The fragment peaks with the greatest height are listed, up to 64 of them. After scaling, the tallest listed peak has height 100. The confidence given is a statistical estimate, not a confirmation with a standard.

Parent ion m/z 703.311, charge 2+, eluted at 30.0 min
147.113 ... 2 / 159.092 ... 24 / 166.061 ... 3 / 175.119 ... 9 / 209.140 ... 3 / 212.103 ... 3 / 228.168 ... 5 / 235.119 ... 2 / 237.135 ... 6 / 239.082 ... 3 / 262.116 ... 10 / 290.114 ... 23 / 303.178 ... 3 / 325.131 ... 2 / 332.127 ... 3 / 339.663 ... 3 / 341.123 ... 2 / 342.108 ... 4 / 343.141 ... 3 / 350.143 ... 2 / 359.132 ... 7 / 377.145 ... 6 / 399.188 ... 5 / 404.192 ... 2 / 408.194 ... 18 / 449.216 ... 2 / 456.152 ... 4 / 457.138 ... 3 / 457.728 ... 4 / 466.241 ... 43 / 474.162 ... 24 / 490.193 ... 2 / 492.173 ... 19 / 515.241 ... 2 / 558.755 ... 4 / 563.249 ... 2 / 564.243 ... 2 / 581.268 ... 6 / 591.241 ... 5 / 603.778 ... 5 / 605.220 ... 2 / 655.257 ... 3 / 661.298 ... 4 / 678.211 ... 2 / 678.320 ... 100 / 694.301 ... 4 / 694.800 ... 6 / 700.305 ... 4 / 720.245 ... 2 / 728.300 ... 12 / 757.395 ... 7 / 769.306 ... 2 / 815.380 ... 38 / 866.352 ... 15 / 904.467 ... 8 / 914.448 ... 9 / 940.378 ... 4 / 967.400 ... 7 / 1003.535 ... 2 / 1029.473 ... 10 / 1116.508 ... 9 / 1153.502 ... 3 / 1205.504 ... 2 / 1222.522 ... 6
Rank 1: [Formyl]-NFSDVHPDYGAR, probability 90%
PTMs: formylation on the N-terminus
Elemental formula: C61H84N18O21
Calculated mass: 1404.6058 Da
Intensity explained: 76%
Bond coverage: 9 of 11
Taxon: Equus caballus
Residues whose order the peaks leave open: N1-F2, G10-A11
Fragment matches:
147.113 ... 2 none / 159.092 ... 24 none / 166.061 ... 3 none / 175.119 ... 9 y1+ / 209.140 ... 3 int(VH-CO) / 212.103 ... 3 none / 228.168 ... 5 none / 235.119 ... 2 int(HP) / 237.135 ... 6 int(VH) / 239.082 ... 3 none / 262.116 ... 10 a2+ / 290.114 ... 23 b2+ / 303.178 ... 3 y3+ / 325.131 ... 2 none / 332.127 ... 3 none / 339.663 ... 3 y6++ / 341.123 ... 2 none / 342.108 ... 4 none / 343.141 ... 3 none / 350.143 ... 2 int(HPD) / 359.132 ... 7 b3-H2O+ / 377.145 ... 6 b3+ / 399.188 ... 5 y7-H2O++ / 404.192 ... 2 none / 408.194 ... 18 y7++ / 449.216 ... 2 y4-NH3+ / 456.152 ... 4 none / 457.138 ... 3 none / 457.728 ... 4 y8++ / 466.241 ... 43 y4+ / 474.162 ... 24 b4-H2O+ / 490.193 ... 2 none / 492.173 ... 19 b4+ / 515.241 ... 2 y9++ / 558.755 ... 4 y10++ / 563.249 ... 2 a5+ / 564.243 ... 2 y5-NH3+ / 581.268 ... 6 y5+ / 591.241 ... 5 b5+ / 603.778 ... 5 none / 605.220 ... 2 none / 655.257 ... 3 none / 661.298 ... 4 y6-NH3+ / 678.211 ... 2 none / 678.320 ... 100 y6+ / 694.301 ... 4 p-H2O++ / 694.800 ... 6 p-NH3++ / 700.305 ... 4 a6+ / 720.245 ... 2 none / 728.300 ... 12 b6+ / 757.395 ... 7 none / 769.306 ... 2 none / 815.380 ... 38 y7+ / 866.352 ... 15 none / 904.467 ... 8 none / 914.448 ... 9 y8+ / 940.378 ... 4 b8+ / 967.400 ... 7 none / 1003.535 ... 2 none / 1029.473 ... 10 y9+ / 1116.508 ... 9 y10+ / 1153.502 ... 3 none / 1205.504 ... 2 none / 1222.522 ... 6 none

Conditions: Species: Equus caballus. Protease: trypsin. Fragmentation was carried out by HCD, with Q Exactive HF as the instrument.